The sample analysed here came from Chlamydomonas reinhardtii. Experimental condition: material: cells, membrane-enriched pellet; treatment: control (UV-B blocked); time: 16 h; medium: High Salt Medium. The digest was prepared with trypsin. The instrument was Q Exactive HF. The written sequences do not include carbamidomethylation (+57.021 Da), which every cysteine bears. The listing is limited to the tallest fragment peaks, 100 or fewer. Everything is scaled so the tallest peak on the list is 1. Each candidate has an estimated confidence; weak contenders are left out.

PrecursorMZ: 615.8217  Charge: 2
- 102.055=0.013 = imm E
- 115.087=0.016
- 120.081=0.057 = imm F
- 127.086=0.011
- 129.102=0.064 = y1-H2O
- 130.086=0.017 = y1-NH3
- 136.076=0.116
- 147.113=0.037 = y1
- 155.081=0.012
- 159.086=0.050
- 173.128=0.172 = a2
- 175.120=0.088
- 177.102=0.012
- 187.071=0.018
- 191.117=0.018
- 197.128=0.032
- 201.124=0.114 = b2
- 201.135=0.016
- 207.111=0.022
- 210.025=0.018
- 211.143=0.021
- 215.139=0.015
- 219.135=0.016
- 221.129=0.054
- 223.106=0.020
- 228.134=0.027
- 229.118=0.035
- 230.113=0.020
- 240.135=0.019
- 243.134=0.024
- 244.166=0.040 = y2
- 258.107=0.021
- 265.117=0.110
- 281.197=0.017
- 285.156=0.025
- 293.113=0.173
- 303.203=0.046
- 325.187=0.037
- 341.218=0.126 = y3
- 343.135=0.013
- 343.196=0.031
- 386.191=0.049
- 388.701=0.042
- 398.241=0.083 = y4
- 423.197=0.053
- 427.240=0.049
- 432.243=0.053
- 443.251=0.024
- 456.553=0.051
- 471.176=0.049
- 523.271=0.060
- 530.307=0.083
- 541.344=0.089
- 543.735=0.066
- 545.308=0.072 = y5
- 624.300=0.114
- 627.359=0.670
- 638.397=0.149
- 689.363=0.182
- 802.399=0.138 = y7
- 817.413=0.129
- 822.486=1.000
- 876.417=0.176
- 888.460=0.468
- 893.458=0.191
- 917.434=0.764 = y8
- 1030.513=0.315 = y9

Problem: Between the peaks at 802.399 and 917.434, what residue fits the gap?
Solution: The spacing of 115.035 matches aspartate (D), whose residue mass is 115.027.

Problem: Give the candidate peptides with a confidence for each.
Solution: SLLDQEFGPPK [almost certain]

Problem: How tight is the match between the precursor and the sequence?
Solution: Compared with the calculated m/z (615.8219), the error amounts to -0.3 ppm.

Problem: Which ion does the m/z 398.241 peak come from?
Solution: m/z 398.241 is y4: the last 4 residues (GPPK), charge 1+.

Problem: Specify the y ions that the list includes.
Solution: y1, y2, y3, y4, y5, y7, y8 and y9.